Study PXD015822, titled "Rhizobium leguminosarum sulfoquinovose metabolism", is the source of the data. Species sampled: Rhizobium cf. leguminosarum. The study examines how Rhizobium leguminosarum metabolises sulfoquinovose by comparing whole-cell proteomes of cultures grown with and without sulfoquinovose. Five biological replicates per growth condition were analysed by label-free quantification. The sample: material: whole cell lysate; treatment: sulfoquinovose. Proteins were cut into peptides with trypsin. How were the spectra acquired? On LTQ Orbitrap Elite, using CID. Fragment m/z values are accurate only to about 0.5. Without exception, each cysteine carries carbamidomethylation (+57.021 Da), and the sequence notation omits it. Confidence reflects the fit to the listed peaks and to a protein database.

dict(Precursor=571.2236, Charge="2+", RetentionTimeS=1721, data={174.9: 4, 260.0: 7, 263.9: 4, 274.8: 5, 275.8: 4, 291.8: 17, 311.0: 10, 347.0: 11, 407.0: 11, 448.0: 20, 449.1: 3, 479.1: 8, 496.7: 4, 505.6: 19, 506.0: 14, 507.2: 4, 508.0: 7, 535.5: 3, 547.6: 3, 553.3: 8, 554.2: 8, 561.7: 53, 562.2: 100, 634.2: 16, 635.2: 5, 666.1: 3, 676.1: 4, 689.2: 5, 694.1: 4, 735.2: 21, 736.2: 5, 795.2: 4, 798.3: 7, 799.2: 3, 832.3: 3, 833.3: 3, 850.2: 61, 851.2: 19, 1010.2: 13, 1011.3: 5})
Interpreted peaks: 174.9 is y1, 263.9 is a2, 291.8 is b2, 347.0 is y3, 407.0 is b3, 448.0 is y4, 449.1 is y4 M+1, 505.6 is y8^2, 508.0 is b4, 562.2 is precursor-H2O^2, 634.2 is y5, 635.2 is y5 M+1, 666.1 is a5, 676.1 is b5-H2O, 694.1 is b5, 735.2 is y6, 736.2 is y6 M+1, 795.2 is b6, 832.3 is y7-H2O, 850.2 is y7, 851.2 is y7 M+1, 1010.2 is y8, 1011.3 is y8 M+1
Interpretation: MCDTWTGDR 0.99
Modified residues: only the fixed ones; Elemental formula: C45H68N14O17S2; Observed mass: 1140.433 Da; Stretches of unproven order: G7-D8